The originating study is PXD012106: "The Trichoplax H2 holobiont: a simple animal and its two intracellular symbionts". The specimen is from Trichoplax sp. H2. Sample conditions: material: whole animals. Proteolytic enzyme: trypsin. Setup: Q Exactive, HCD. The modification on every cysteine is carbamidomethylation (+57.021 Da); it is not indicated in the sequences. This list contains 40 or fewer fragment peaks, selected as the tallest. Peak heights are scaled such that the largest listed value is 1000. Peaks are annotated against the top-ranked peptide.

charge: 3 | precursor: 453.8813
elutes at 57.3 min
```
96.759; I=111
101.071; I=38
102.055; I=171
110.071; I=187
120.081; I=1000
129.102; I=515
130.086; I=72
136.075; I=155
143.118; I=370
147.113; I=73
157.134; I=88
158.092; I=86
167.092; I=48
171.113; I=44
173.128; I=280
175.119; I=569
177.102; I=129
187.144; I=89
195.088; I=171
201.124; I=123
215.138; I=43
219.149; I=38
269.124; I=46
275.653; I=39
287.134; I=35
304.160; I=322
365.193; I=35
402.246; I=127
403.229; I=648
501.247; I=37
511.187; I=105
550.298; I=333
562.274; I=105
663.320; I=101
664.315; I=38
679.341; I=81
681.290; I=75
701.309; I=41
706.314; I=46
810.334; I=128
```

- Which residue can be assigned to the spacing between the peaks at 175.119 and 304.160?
  The gap equals 129.041 and corresponds to glutamate (E), which has a residue mass of 129.043.

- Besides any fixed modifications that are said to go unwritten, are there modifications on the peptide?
  None.

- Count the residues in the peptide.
  Number of residues: 13.

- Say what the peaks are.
    102.055 imm. E
  110.071 imm. H
  120.081 imm. F
  143.118 a2+
  158.092 y1-NH3+
  167.092 internal GH-CO
  171.113 b2+
  175.119 y1+
  195.088 internal GH
  275.653 y4++
  287.134 y2-NH3+
  304.160 y2+
  365.193 b4+
  403.229 y3+
  550.298 y4+
  679.341 y5+
  681.290 b8+
  810.334 b9+

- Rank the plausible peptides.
  AVGHGSGDEFVER [99%]

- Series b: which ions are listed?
  b2, b4, b8 and b9.

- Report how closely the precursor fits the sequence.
  m/z (calc) = 453.8811; error = +0.4 ppm.

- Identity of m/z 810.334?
  The ion b9+ gives the peak at m/z 810.334; it corresponds to the first 9 residues (AVGHGSGDE), charge 1+.